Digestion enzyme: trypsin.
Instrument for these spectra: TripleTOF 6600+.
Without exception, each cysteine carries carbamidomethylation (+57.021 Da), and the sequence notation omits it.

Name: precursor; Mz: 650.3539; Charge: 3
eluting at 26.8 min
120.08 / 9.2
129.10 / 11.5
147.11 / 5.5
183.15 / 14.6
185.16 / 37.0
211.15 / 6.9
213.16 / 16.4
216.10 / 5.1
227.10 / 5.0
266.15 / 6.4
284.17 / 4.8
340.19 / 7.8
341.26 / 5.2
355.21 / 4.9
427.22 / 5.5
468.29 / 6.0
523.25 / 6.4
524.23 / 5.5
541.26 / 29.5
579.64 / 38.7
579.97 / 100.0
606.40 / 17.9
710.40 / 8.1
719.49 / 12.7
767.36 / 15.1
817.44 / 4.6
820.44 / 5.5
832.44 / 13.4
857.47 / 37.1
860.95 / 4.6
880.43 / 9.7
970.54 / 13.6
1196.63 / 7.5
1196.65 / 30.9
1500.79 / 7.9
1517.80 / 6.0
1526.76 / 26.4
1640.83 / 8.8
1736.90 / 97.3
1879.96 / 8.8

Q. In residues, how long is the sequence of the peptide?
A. 17 residues.

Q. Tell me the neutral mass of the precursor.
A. 1948.040 Da, found by subtracting 1.00728 from the m/z and multiplying the difference by 3.

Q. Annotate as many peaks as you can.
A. 1736.90 y15 | 579.64 y15^3+ | 857.47 y7 | 185.16 a2 | 541.26 internal PLESN | 1526.76 y13 | 213.16 b2 | 183.15 internal IP-CO | 970.54 y8 | 129.10 y1-H2O | 120.08 imm(F) | 710.40 y6 | 1196.63 y10 | 211.15 internal IP | 468.29 y4 | 427.22 internal PLES | 147.11 y1 | 820.44 y14^2+ | 227.10 internal PE | 355.21 y3 | 284.17 y2

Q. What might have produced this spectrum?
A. VIPLESNPEIFNQLAHK (very strong, 99%)